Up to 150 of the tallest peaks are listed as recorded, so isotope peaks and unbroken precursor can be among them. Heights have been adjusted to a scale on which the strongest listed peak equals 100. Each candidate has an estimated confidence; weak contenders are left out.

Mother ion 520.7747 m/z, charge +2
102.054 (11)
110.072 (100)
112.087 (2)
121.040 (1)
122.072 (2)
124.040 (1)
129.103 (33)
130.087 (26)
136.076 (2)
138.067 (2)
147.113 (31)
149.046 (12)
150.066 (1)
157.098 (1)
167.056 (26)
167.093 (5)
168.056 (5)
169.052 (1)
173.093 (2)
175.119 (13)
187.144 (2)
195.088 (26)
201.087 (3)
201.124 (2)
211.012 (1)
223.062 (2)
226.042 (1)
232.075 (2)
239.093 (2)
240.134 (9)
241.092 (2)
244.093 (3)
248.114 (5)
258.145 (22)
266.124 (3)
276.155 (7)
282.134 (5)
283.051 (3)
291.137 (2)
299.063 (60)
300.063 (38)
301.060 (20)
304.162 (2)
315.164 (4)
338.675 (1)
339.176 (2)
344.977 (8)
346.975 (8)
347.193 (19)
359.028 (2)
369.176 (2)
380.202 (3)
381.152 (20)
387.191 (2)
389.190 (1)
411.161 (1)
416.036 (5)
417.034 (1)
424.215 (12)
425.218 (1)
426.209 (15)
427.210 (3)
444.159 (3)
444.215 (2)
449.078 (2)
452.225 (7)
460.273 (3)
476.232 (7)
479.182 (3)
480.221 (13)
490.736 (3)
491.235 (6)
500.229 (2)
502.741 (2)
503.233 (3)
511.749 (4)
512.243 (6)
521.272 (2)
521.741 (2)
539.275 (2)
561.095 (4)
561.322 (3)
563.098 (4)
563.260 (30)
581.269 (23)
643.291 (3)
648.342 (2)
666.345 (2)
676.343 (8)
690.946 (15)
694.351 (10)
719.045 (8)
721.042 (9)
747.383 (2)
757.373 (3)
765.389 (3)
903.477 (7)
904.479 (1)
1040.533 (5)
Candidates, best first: {"HGADVTIAEK": "99%"}
PTMs: none
Elemental formula: C44H73N13O16
Error: +4.8 ppm
Explained intensity: 54%
Source protein: Ankyrin repeat protein (HMPREF9195_01736, A0AA87NRE4)
Residues: 202-211
Precursor neutral mass: 1039.535 Da
Order taken from the database: none
Peak labels: 147.113 (y1) | 276.155 (y2) | 347.193 (y3) | 460.273 (y4) | 561.322 (y5) | 903.477 (y9) | 195.088 (b2) | 266.124 (b3) | 381.152 (b4) | 480.221 (b5) | 581.269 (b6) | 291.137 (b6^2) | 694.351 (b7) | 765.389 (b8) | 129.103 (y1-H2O) | 130.087 (y1-NH3) | 258.145 (y2-H2O) | 248.114 (b3-H2O) | 563.260 (b6-H2O) | 282.134 (b6-H2O^2) | 676.343 (b7-H2O) | 338.675 (b7-H2O^2) | 747.383 (b8-H2O) | 167.093 (a2) | 452.225 (a5) | 1040.533 (precursor) | 173.093 (internal AE-CO) | 201.087 (internal AE) | 201.124 (internal VT) | 244.093 (internal GAD) | 102.054 (imm(E)) | 110.072 (imm(H)) | 904.479 (y9 M+1)

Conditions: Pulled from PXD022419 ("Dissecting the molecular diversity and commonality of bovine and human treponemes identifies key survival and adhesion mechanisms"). Conditions of this sample: material: cell pellet. Protease: trypsin. Instrument | Q Exactive.